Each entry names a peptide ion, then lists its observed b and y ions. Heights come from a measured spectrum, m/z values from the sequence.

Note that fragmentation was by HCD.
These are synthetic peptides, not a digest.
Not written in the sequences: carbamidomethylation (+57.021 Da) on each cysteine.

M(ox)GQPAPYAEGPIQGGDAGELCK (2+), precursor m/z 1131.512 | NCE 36
147.113 3 y(1)
205.064 22 b(2)
307.143 53 y(2)
333.123 100 b(3)
420.228 22 y(3)
430.175 4 b(4)
501.213 11 b(5)
549.270 5 y(4)
606.292 22 y(5)
677.329 45 y(6)
792.356 4 y(7)
849.377 16 y(8)
881.409 8 y(17)++
906.399 60 y(9)
1034.457 14 y(10)
1244.594 27 y(12)
1301.615 48 y(13)
1430.658 15 y(14)
1761.811 19 y(17)

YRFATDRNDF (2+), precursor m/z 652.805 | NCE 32
166.086 6 y(1)
281.113 3 y(2)
320.166 14 b(5)++
320.172 14 b(2)
455.730 16 b(7)++
467.240 2 b(3)
512.752 10 b(8)++
538.277 6 b(4)
551.257 24 y(4)
570.265 100 b(9)++
571.273 5 y(9)++
639.325 5 b(5)
666.284 4 y(5)
754.352 33 b(6)
767.332 8 y(6)
838.369 20 y(7)
985.437 38 y(8)

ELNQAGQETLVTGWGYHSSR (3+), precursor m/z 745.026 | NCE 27
175.119 4 y(1)
243.134 8 b(2)
262.151 2 y(2)
349.183 8 y(3)
353.667 3 y(6)++
357.177 4 b(3)
446.707 2 y(7)++
475.217 9 y(8)++
485.235 3 b(4)
486.242 13 y(4)
525.741 23 y(9)++
556.273 11 b(5)
575.275 11 y(10)++
631.817 8 y(11)++
649.305 7 y(5)
682.341 21 y(12)++
706.327 29 y(6)
746.863 18 y(13)++
810.892 9 y(14)++
839.403 100 y(15)++
874.921 83 y(16)++
892.406 13 y(7)
938.950 18 y(17)++
949.427 40 y(8)
995.972 34 y(18)++
1050.475 61 y(9)
1149.544 31 y(10)
1262.628 9 y(11)
1363.675 7 y(12)

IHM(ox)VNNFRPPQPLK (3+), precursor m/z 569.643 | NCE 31
147.113 58 y(1)
251.150 100 b(2)
260.197 8 y(2)
357.250 49 y(3)
398.186 14 b(3)
497.254 5 b(4)
514.758 9 b(8)++
548.817 2 y(9)++
563.285 6 b(9)++
605.838 12 y(10)++
611.297 4 b(5)
611.811 8 b(10)++
655.372 32 y(11)++
675.840 56 b(11)++
679.414 19 y(6)
724.367 13 b(12)++
728.890 79 y(12)++
780.909 6 b(13)++
797.420 13 y(13)++
835.515 5 y(7)
872.408 4 b(7)
982.583 6 y(8)
1096.626 3 y(9)
1210.669 7 y(10)

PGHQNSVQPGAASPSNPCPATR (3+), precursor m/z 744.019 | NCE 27
155.081 6 b(2)
175.119 4 y(1)
276.167 4 y(2)
292.140 2 b(3)
351.174 14 y(6)++
360.675 4 b(7)++
408.195 6 y(7)++
420.199 3 b(4)
424.704 28 b(8)++
444.257 14 y(4)
473.230 4 b(9)++
500.237 59 y(9)++
501.741 23 b(10)++
534.242 3 b(5)
537.260 41 b(11)++
543.753 22 y(10)++
572.778 30 b(12)++
604.287 4 y(5)
616.294 25 b(13)++
621.274 4 b(6)
691.828 68 y(14)++
701.340 57 y(6)
720.342 23 b(7)
755.857 3 y(15)++
765.358 8 b(16)++
815.383 11 y(7)
848.401 98 b(8)
902.415 12 y(8)
999.468 100 y(9)
1002.475 5 b(10)
1073.512 9 b(11)
1086.500 37 y(10)
1144.549 13 b(12)
1157.537 19 y(11)
1228.574 3 y(12)
1231.581 21 b(13)
1285.595 3 y(13)
1382.648 12 y(14)

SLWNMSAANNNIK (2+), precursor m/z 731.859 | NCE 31
147.113 10 y(1)
201.123 20 b(2)
260.197 6 y(2)
374.240 9 y(3)
387.203 15 b(3)
481.740 2 y(9)++
488.283 14 y(4)
501.246 16 b(4)
602.326 27 y(5)
631.801 2 y(11)++
632.286 12 b(5)
673.363 49 y(6)
719.318 2 b(6)
744.400 50 y(7)
790.355 2 b(7)
831.432 100 y(8)
962.472 54 y(9)
1076.515 54 y(10)
1262.595 14 y(11)

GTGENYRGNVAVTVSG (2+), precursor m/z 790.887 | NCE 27
159.076 3 b(2)
163.071 28 y(2)
262.140 19 y(3)
345.140 5 b(4)
363.187 19 y(4)
462.256 9 y(5)
475.210 6 b(9)++
524.744 27 b(10)++
560.263 50 b(11)++
609.797 28 b(12)++
660.321 51 b(13)++
709.855 10 b(14)++
753.371 17 b(15)++
778.348 6 b(7)
949.412 10 b(9)
1048.481 42 b(10)
1119.518 58 b(11)
1218.586 100 b(12)
1319.634 30 b(13)
1418.702 6 b(14)

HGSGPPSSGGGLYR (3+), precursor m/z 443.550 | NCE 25
175.119 4 y(1)
195.088 3 b(2)
218.601 14 b(5)++
226.137 1 y(3)++
254.648 1 y(4)++
267.127 9 b(6)++
282.120 1 b(3)
283.158 3 y(5)++
310.643 7 b(7)++
311.669 1 y(6)++
338.182 10 y(2)
339.141 100 b(4)
355.185 5 y(7)++
382.670 1 b(9)++
411.180 1 b(10)++
436.194 38 b(5)
447.227 3 y(9)++
451.266 4 y(3)
495.754 1 y(10)++
508.288 13 y(4)
533.247 1 b(6)
565.309 30 y(5)
620.279 12 b(7)
622.331 49 y(6)
707.311 2 b(8)
709.363 28 y(7)
764.332 1 b(9)
796.395 20 y(8)
878.375 1 b(11)
893.448 8 y(9)

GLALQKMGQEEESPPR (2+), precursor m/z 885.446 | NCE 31
171.113 15 b(2)
175.119 5 y(1)
242.150 91 b(3)
272.172 3 y(2)
355.234 27 b(4)
369.224 37 y(3)
456.257 28 y(4)
483.293 10 b(5)
585.299 12 y(5)
611.388 4 b(6)
644.304 24 y(11)++
708.333 10 y(12)++
714.342 13 y(6)
742.428 27 b(7)
764.875 21 y(13)++
799.449 5 b(8)
800.393 21 y(14)++
843.384 16 y(7)
856.935 1 y(15)++
927.508 5 b(9)
971.443 10 y(8)
1028.464 98 y(9)
1056.551 4 b(10)
1159.505 100 y(10)
1185.593 1 b(11)
1287.600 51 y(11)
1314.636 4 b(12)
1401.668 5 b(13)
1415.658 20 y(12)
1528.742 1 y(13)
1599.780 1 y(14)

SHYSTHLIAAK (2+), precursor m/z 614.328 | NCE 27
147.113 12 y(1)
218.150 10 y(2)
225.098 100 b(2)
289.187 20 y(3)
357.154 5 b(6)++
388.162 27 b(3)
402.271 10 y(4)
413.696 7 b(7)++
470.238 7 b(8)++
475.194 3 b(4)
502.282 5 y(9)++
505.756 21 b(9)++
515.355 4 y(5)
541.275 10 b(10)++
570.812 21 y(10)++
652.414 5 y(6)
713.300 4 b(6)
753.462 8 y(7)
826.384 13 b(7)
840.494 43 y(8)
939.468 13 b(8)
1003.557 80 y(9)
1010.505 6 b(9)
1081.542 11 b(10)

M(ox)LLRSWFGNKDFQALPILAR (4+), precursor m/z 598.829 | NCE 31
175.119 4 y(1)
246.156 2 y(2)
261.127 2 b(2)
265.660 1 b(4)++
285.192 22 y(5)++
341.734 1 y(6)++
359.240 11 y(3)
374.211 1 b(3)
402.215 2 b(6)++
472.324 9 y(4)
475.749 1 b(7)++
504.260 1 b(8)++
504.587 1 b(12)+++
530.312 2 b(4)
547.273 1 b(13)+++
561.282 1 b(9)++
569.377 100 y(5)
570.952 1 b(14)+++
617.344 2 b(5)
625.329 1 b(10)++
636.377 1 y(11)++
673.702 1 y(17)+++
682.461 4 y(6)
682.843 3 b(11)++
693.399 1 y(12)++
711.397 3 y(18)+++
721.909 2 y(13)++
749.092 1 y(19)+++
753.498 4 y(7)
756.377 3 b(12)++
795.444 1 y(14)++
803.423 8 b(6)
820.406 3 b(13)++
855.925 5 b(14)++
881.557 1 y(8)
888.483 1 y(15)++
950.492 7 b(7)
1007.513 2 b(8)
1028.625 1 y(9)
1121.556 3 b(9)
1143.652 1 y(10)
1249.651 1 b(10)
1364.678 1 b(11)